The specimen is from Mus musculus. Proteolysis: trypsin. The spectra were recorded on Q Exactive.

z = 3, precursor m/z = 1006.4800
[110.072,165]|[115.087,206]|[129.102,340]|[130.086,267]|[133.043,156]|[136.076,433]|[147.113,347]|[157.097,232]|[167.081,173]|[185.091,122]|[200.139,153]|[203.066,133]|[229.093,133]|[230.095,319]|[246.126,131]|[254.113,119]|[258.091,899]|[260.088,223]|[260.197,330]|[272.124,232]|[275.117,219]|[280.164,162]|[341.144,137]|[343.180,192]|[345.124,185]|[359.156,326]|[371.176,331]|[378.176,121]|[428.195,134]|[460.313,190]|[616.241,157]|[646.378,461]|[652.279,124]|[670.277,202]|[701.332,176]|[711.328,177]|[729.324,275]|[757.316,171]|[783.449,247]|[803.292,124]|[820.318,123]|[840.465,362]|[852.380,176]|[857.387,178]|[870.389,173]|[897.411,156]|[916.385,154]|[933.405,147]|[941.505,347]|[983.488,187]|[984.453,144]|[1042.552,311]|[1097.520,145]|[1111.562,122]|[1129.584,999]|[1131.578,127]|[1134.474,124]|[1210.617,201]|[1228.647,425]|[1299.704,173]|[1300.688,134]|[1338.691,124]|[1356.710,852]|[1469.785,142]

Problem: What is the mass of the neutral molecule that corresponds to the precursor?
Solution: The expression (m/z − 1.00728) × 3 evaluates to 3016.418 Da.

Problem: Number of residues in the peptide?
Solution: Its length is 31 residues.

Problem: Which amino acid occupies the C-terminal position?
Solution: K (lysine).

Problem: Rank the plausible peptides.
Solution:
  VGDSPC[Carbamidomethyl]IGAGGYADNNLGAVSTTGHGESILK (99%)

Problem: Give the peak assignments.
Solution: 147.113 y1 +K, 260.197 y2 +L, 460.313 y4 +SI, 646.378 y6 +GE, 840.465 y8 +GH, 941.505 y9 +T, 1042.552 y10 +T, 1129.584 y11 +S, 1228.647 y12 +V, 1356.710 y14 +GA, 1469.785 y15 +L, 157.097 b2 +VG, 272.124 b3 +D, 359.156 b4 +S, 616.241 b6 +PC[Carbamidomethyl], 729.324 b7 +I, 857.387 b9 +GA, 130.086 y1-NH3, 1338.691 y14-H2O, 254.113 b3-H2O, 341.144 b4-H2O, 129.102 a2, 701.332 a7, 167.081 internal SP-H2O, 185.091 internal SP, 203.066 internal DS, 229.093 internal NN, 230.095 internal PC[Carbamidomethyl]-CO, 258.091 internal PC[Carbamidomethyl], 260.088 internal GDS, 345.124 internal SPC[Carbamidomethyl], 371.176 internal PC[Carbamidomethyl]I, 428.195 internal PC[Carbamidomethyl]IG, 110.072 imm. H, 133.043 imm. C(cam), 136.076 imm. Y

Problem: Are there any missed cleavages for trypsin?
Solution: Zero missed sites.